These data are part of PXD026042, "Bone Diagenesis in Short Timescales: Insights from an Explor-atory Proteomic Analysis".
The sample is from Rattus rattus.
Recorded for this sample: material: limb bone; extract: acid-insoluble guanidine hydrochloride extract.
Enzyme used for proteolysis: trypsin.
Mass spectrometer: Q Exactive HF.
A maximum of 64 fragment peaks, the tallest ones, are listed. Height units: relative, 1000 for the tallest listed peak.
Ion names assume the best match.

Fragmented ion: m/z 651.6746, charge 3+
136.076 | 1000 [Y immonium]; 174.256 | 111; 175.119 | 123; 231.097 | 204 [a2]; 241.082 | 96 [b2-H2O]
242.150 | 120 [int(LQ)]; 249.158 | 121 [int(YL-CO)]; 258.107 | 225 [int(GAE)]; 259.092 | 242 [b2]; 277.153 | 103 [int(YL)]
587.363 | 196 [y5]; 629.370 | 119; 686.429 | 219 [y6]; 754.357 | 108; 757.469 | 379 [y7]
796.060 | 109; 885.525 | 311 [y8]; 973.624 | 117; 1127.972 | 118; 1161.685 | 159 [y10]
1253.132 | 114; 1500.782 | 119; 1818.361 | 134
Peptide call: EEYLGAEYLQAVGNIRK (0.90)
PTMs: none
Elemental formula: C87H137N23O28
Calculated mass: 1952.0003 Da
Explained intensity: 74%
Cleavage: one end was not made by the enzyme